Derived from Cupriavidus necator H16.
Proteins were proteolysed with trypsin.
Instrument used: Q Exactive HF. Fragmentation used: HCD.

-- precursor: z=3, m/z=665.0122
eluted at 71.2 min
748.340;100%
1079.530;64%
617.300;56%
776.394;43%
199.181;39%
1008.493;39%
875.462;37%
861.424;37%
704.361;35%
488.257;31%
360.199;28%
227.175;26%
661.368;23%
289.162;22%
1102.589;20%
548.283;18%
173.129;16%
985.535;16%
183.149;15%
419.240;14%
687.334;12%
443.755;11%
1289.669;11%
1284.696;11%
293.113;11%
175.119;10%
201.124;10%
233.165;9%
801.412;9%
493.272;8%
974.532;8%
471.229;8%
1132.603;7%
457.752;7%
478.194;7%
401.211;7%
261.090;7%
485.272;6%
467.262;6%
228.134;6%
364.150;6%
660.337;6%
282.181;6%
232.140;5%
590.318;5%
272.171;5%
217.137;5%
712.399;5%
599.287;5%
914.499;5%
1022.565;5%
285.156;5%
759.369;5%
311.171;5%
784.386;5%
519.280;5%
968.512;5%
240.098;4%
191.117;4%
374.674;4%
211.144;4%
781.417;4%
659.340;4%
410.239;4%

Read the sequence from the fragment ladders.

From precursor m/z 665.0122 and charge 3+, the neutral mass comes to 1992.015 Da.

The y series goes from the C-terminus, and its starting value is water plus a proton (19.018):
y1 175.119: +156.101 = R
y2 232.140: +57.021 = G
y3 289.162: +57.022 = G
y4 360.199: +71.037 = A
y5 488.257: +128.058 = Q
y6 617.300: +129.043 = E
y7 748.340: +131.040 = M
y8 861.424: +113.084 = L/I
y9 1008.493: +147.069 = F
y10 1079.530: +71.037 = A
y12 1289.669: +210.139 = a gap that fits L/I + P (order open)
Gap between the last y ion and the whole peptide (MH+): 703.35 = a gap that this step does not resolve

From the N-terminus, the b series, with one proton (1.007) as its origin:
b2 227.175: +226.168 = a gap consistent with L/I + L/I
b4 519.280: +292.105 = a gap that fits E + Y (order open)
b5 590.318: +71.038 = A
b6 704.361: +114.043 = N
b7 801.412: +97.051 = P
b8 914.499: +113.087 = L/I
b9 985.535: +71.036 = A
b10 1132.603: +147.068 = F

Putting the steps together: [gap 226.168][gap 292.105]ANPLAFLMEQAGGR. This is not a full sequence. I and L are not distinguished.

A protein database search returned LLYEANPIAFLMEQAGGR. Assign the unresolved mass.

226.168 = LL (calculated 226.168)
292.105 = YE (calculated 292.106)
Its calculated mass is 1992.014 Da, and the precursor gives 1992.015.

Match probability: 99%
Fragment annotation: 748.340 (y7), 1079.530 (y10), 617.300 (y6), 199.181 (a2), 1008.493 (y9), 861.424 (y8), 704.361 (b6), 488.257 (y5), 360.199 (y4), 227.175 (b2), 289.162 (y3), 985.535 (b9), 183.149 (int(PI-CO)), 687.334 (b6-NH3), 1289.669 (y12), 293.113 (int(YE)), 175.119 (y1), 801.412 (b7), 471.229 (y5-NH3), 1132.603 (b10), 478.194 (int(YEAN)), 261.090 (int(ME)), 364.150 (int(YEA)), 282.181 (int(PIA)), 232.140 (y2), 590.318 (b5), 599.287 (y6-H2O), 914.499 (b8), 784.386 (b7-NH3), 519.280 (b4), 968.512 (b9-NH3), 374.674 (y7 2+), 211.144 (int(PI)), 659.340 (prec-NH3 3+)